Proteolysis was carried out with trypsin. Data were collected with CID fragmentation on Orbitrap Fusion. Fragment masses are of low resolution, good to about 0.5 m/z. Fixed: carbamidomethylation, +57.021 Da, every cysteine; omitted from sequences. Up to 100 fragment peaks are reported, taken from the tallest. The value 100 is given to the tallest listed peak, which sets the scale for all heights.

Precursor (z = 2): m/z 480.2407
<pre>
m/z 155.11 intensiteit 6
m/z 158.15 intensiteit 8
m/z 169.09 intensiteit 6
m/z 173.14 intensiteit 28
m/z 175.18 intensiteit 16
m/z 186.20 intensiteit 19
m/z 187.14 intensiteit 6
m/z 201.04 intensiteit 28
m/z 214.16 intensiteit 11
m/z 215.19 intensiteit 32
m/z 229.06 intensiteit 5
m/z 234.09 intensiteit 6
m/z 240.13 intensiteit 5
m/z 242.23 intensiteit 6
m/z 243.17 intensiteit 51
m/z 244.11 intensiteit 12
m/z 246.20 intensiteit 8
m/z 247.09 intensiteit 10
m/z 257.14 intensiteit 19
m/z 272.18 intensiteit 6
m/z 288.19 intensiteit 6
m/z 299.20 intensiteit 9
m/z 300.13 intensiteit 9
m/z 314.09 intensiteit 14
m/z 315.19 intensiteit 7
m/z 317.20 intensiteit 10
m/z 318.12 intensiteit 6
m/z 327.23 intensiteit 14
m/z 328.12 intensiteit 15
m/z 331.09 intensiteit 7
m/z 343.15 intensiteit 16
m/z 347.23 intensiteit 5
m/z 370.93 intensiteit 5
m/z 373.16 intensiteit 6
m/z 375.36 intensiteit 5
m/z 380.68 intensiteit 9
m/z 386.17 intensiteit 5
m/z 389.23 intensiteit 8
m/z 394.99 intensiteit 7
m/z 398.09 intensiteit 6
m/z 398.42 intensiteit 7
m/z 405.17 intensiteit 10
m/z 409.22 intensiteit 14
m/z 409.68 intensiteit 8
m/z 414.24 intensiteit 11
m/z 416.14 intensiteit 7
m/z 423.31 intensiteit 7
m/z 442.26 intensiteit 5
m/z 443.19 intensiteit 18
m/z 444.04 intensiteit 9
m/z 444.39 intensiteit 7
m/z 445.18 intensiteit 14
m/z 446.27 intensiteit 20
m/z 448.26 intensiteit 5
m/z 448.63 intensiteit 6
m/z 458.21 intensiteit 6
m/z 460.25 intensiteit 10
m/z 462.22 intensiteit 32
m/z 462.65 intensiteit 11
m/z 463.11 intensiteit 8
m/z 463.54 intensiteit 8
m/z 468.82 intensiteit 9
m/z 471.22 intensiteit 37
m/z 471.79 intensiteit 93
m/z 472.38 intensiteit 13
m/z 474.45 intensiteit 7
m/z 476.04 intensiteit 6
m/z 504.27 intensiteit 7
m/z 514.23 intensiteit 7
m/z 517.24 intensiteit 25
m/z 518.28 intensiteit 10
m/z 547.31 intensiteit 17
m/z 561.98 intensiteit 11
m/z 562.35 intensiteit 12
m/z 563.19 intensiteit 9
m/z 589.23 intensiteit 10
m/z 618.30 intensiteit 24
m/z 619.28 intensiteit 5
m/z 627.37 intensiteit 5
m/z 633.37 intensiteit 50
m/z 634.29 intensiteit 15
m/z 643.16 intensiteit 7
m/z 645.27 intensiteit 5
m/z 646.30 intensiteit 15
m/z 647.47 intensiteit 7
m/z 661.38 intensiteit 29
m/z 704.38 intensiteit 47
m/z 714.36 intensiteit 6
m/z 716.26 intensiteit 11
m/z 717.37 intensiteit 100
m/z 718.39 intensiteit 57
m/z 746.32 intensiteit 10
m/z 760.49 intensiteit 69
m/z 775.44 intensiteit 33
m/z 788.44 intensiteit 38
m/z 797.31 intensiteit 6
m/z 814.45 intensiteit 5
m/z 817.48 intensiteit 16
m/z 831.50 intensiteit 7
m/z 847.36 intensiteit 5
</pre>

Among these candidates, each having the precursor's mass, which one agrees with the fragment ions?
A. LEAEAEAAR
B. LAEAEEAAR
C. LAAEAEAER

Final answer: A, LEAEAEAAR. Totals of matched b and y ions: 14 for A, 12 for B and 7 for C.

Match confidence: very strong
Assigned peaks:
  158.15 y1-NH3
  175.18 y1
  215.19 a2
  243.17 b2
  246.20 y2
  299.20 y3-H2O
  314.09 b3
  317.20 y3
  443.19 b4
  446.27 y4
  471.22 precursor-H2O^2+
  514.23 b5
  517.24 y5
  518.28 y5 iso1
  646.30 y6
  647.47 y6 iso1
  714.36 b7
  717.37 y7
  718.39 y7 iso1